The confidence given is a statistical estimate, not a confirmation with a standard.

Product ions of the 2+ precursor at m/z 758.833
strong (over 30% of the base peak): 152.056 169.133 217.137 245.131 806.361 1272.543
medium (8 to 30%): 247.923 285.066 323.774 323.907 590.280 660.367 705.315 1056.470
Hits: {"LMSESYTSEENAR": "90%"}
Molecular formula: C61H97N17O26S
Calculated monoisotopic mass: 1515.6511 Da
Matched intensity: 62%
Cleavages seen: 4 of 12
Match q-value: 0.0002
Source protein: Cnd1 domain-containing protein (evl-14, G5EC05)
Position in protein: 637-649
Protein's organism: Caenorhabditis elegans
Peaks accounted for: {"217.137": "a2", "245.131": "b2", "705.315": "y6", "806.361": "y7", "1056.470": "y9", "1272.543": "y11"}

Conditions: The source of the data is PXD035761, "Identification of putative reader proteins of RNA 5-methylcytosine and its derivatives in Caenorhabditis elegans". The material is from Caenorhabditis elegans. Recorded for this sample: material: whole worm lysate, RNA bait pulldown; time: gravid adult; medium: NGM plates with E. coli HB101. The digesting enzyme was trypsin. The measurements were made on Q Exactive. The peak lists were processed by MaxQuant, which moves fragments of known charge to their 1+ m/z.